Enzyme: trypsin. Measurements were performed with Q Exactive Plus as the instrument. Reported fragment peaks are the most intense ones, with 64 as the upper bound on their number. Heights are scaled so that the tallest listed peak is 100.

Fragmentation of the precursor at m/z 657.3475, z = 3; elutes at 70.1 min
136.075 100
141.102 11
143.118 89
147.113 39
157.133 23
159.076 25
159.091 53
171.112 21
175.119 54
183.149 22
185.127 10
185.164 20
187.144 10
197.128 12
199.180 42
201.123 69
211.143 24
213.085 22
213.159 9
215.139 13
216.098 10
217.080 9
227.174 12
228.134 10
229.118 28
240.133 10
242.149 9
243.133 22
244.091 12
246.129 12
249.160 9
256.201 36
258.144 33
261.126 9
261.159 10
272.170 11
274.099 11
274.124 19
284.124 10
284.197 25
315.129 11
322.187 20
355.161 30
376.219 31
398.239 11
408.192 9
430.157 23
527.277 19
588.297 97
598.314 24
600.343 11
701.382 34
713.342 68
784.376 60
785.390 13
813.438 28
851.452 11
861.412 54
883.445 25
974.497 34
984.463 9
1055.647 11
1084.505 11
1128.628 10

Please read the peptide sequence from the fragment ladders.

For precursor m/z 657.3475 and charge 3+: neutral mass 1969.021 Da.

y series, C-terminal residue first, counted from water plus a proton (19.018):
y1 147.113: +128.095 = K
y 376.219: +229.106 = a mass that would fit Q + T
y 588.297: +212.078 = a mass that would fit D + P
y 701.382: +113.085 = L/I
y 861.412: +160.030 = C(+57.02)
y 974.497: +113.085 = L/I
End of the y ladder to MH+: 995.53 = a gap of unknown composition

b series from the N-terminal end, starting value H+ (1.007):
b1 171.112: +170.105 = L/I with the terminal +57.02
b2 284.197: +113.085 = L/I
b3 398.239: +114.042 = N
b4 527.277: +129.038 = E
b5 598.314: +71.037 = A
b6 713.342: +115.028 = D
b7 784.376: +71.034 = A
b8 883.445: +99.069 = V

Between the cleavages of b 883.445 and y 974.497, by the precursor mass: 113.09 = L/I

The steps fix [+57.0215]-LLNEADAVLLC[+57.0215]L[212.078][229.106]K, where a mass stands for residues that they leave open. L = Leu or Ile.

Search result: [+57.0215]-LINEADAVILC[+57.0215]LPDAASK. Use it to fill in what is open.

Gap 212.078 -> PD (212.080)
Gap 229.106 -> AAS (229.106)
Total: 1969.019 Da calculated, 1969.021 Da from the precursor.

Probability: 90%
Fragment assignments: 147.113 y1+ +K; 376.219 y4+ +AAS; 246.129 y5++ +D; 588.297 y6+ +P; 701.382 y7+ +L; 861.412 y8+ +C[+57.0215]; 974.497 y9+ +L; 171.112 b1+ +[+57.0215]-L; 284.197 b2+ +I; 398.239 b3+ +N; 527.277 b4+ +E; 598.314 b5+ +A; 713.342 b6+ +D; 784.376 b7+ +A; 883.445 b8+ +V; 143.118 a1+; 256.201 a2+; 159.076 int. AS; 183.149 int. LP-CO; 185.164 int. VI-CO; 199.180 int. IL-CO; 211.143 int. LP; 213.085 int. PD; 213.159 int. VI; 216.098 int. NE-CO; 227.174 int. IL; 228.134 int. IN; 244.091 int. NE; 274.124 int. LC[+57.0215]; 284.124 int. PDA; 315.129 int. NEA; 355.161 int. PDAA; 430.157 int. NEAD